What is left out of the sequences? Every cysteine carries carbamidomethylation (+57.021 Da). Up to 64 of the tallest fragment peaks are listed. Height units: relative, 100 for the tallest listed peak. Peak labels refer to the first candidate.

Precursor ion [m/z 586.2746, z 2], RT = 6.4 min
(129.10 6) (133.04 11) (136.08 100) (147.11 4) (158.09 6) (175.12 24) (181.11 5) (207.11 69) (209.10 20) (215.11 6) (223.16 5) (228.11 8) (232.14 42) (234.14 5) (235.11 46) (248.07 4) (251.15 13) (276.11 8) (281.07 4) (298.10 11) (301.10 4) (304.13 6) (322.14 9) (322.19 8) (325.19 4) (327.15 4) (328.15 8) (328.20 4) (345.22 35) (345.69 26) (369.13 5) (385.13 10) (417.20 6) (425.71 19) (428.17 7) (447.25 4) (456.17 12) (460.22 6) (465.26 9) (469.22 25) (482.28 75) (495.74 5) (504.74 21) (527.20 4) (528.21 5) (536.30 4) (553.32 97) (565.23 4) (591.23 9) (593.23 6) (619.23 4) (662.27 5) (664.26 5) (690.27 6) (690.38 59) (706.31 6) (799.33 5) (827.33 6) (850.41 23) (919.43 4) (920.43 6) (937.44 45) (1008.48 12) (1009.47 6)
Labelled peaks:
mz,ion
175.12,y1
232.14,y2
345.22,y3
482.28,y4
553.32,y5
690.38,y6
345.69,y6(2+)
850.41,y7
425.71,y7(2+)
937.44,y8
469.22,y8(2+)
1008.48,y9
504.74,y9(2+)
235.11,b2
322.14,b3
619.23,b5
690.27,b6
827.33,b7
158.09,y1-NH3
215.11,y2-NH3
328.20,y3-NH3
465.26,y4-NH3
536.30,y5-NH3
417.20,y7-NH3(2+)
919.43,y8-H2O
460.22,y8-H2O(2+)
495.74,y9-H2O(2+)
304.13,b3-H2O
207.11,a2
591.23,a5
662.27,a6
799.33,a7
181.11,int HA-CO
209.10,int HA
223.16,int HL-CO
248.07,int SC
251.15,int HL
298.10,int CH
322.19,int AHL
369.13,int CHA
385.13,int SCH
456.17,int ASCH
133.04,immonium C(cam)
136.08,immonium Y
Peptide: YASCHAHLGR - near certain, 99%
Bond coverage: 9 of 9
Measured neutral mass: 1170.535 Da
Order not fixed by the main ion series: none

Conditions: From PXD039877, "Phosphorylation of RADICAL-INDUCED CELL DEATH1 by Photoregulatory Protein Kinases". Organism of origin: Arabidopsis thaliana. Sample details: material: recombinant GST-RCD1 protein; treatment: in vitro kinase assay with GST-PPK3; extract: TiO2 phosphopeptide enrichment. Protein digestion was performed with trypsin. Run on Q Exactive HF, fragmented with HCD.